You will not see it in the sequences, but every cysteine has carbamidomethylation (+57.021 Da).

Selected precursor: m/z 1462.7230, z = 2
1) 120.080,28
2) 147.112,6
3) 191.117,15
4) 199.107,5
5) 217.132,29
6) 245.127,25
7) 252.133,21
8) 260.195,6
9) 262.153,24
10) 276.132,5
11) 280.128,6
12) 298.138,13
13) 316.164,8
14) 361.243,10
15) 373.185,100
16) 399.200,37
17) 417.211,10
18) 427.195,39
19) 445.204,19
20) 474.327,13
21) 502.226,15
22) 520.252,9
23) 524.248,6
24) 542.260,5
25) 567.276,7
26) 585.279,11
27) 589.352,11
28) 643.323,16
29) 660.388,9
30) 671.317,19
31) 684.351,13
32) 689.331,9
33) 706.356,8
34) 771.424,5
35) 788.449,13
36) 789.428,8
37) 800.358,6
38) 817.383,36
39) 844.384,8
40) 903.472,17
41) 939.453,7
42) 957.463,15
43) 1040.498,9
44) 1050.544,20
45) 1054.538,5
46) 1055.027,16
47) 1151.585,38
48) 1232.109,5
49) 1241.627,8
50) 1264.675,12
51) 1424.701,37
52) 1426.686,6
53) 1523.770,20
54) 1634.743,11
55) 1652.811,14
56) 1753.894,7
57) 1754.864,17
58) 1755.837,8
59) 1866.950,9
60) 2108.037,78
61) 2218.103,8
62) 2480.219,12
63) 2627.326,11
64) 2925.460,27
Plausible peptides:
1. EPAFPFQPGSITEVCITFDQADLTIK (99%)
Molecular formula: C133H202N30O42S
Calculated mass: 2923.4314 Da
Precursor mass error: +0.0 ppm
Matched intensity: 71%
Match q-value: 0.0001
Protein match: Galectin-1 (Lgals1, P16045)
Protein positions: 75-100
Taxon: Mus musculus
Observed mass: 2923.431 Da
Stretches of unproven order: E1-A3, P8-S10, I11-T12
Peak assignments: 147.112 y1, 260.195 y2, 361.243 y3, 474.327 y4, 589.352 y5, 660.388 y6, 788.449 y7, 903.472 y8, 1050.544 y9, 1151.585 y10, 1264.675 y11, 1424.701 y12, 1523.770 y13, 1652.811 y14, 1866.950 y16, 2108.037 y19, 1054.538 y19^2+, 2480.219 y22, 2627.326 y23, 298.138 b3, 445.204 b4, 542.260 b5, 689.331 b6, 817.383 b7, 771.424 y7-17, 2218.103 y20-18, 1232.109 y22-17^2+, 280.128 b3-18, 427.195 b4-18, 524.248 b5-18, 671.317 b6-18, 800.358 b7-17, 1755.837 b16-18, 199.107 a2, 417.211 a4, 217.132 internal FP-28, 245.127 internal FP, 276.132 internal FQ, 316.164 internal PAF, 373.185 internal PFQ, 520.252 internal FPFQ, 120.080 F immonium

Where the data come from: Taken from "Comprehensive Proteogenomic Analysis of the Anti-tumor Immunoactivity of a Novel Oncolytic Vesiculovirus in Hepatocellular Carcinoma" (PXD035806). The biological material was derived from Mus musculus. Recorded for this sample: extract: FFPE tissue, SDS lysis, FASP trypsin digestion. Digestion protease: trypsin. Instrument | Orbitrap Exploris 480.